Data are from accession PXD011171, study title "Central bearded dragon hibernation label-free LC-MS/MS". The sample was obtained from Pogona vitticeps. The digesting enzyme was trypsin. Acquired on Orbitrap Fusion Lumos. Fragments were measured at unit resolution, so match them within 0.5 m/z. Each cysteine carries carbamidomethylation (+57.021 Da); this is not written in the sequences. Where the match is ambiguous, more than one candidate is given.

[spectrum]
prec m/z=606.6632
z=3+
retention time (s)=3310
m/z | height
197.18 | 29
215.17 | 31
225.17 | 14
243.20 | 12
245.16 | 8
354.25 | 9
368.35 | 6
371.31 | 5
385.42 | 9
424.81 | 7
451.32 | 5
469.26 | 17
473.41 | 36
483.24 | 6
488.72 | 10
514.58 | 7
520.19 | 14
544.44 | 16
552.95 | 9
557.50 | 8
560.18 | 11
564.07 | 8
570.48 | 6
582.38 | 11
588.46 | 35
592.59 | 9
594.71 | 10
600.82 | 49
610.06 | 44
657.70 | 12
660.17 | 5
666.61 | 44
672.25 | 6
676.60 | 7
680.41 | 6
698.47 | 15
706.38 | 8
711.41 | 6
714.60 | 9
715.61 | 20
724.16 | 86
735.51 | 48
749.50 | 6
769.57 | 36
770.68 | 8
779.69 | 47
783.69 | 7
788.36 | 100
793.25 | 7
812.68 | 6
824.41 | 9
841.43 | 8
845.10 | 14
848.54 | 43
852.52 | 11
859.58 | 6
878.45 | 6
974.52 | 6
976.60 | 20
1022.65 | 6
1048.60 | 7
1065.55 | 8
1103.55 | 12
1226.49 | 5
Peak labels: 473.41 = y4; 588.46 = y5 +D; 735.51 = y6 +F; 368.35 = y6++; 848.54 = y7 +L; 424.81 = y7++; 976.60 = y8 +K; 488.72 = y8++; 552.95 = y9++ +Q; 610.06 = y10++ +N; 666.61 = y11++ +L; 724.16 = y12++ +D; 788.36 = y13++ +E; 845.10 = y14++ +L; 243.20 = b2 +EL; 570.48 = y5-H2O; 657.70 = y11-H2O++; 225.17 = b2-H2O; 354.25 = b3-H2O; 469.26 = b4-H2O; 582.38 = b5-H2O; 824.41 = b7-H2O; 1065.55 = b9-H2O; 215.17 = a2; 600.82 = p-H2O+++
Peptide: ELEDLNQKLFDLRGK
Posterior probability: 50%
Also possible: EIEDLNQKIFDLRGK 50%
The sequence fits with Ile and with Leu.